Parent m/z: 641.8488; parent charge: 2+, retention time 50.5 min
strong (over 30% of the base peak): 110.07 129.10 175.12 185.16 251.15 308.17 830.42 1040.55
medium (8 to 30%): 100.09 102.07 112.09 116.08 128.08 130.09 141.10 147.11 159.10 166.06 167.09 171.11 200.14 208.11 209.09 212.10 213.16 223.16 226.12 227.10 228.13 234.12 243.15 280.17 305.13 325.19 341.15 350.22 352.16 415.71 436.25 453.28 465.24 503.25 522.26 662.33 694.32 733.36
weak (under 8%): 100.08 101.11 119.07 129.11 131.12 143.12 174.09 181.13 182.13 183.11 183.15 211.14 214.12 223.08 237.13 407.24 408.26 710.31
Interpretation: KNPLPPFAGGER (confidence 90%)
Formula: C58H91N17O16; Theoretical neutral mass: 1281.6830 Da; Error: +0.1 ppm; Explained intensity: 30%; Backbone bonds with an ion: 4 of 11; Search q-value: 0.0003; From protein: Plasminogen activator inhibitor 1 RNA-binding protein (SERBP1, A0A674HMC2); Organism: Taeniopygia guttata; Neutral mass: 1281.683 Da; Order taken from the database: K1-N2, P3-L4, P6-E11
Peak identities: 101.11 = a1, 112.09 = Imm-R-NH3, 129.11 = Imm-R, 175.12 = y1, 226.12 = b2-NH3, 243.15 = b2, 325.19 = internal-NPL, 415.71 = y8++, 436.25 = b4-NH3, 453.28 = b4, 733.36 = y7, 830.42 = y8, 1040.55 = y10

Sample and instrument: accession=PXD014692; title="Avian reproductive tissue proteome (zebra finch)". organism=Taeniopygia guttata. Conditions of this sample: run type: fraction series; extract: RIPA buffer protein extract, SDS-PAGE in-gel tryptic digest. The sample was digested using trypsin. Instrument = Q Exactive; fragmentation = HCD.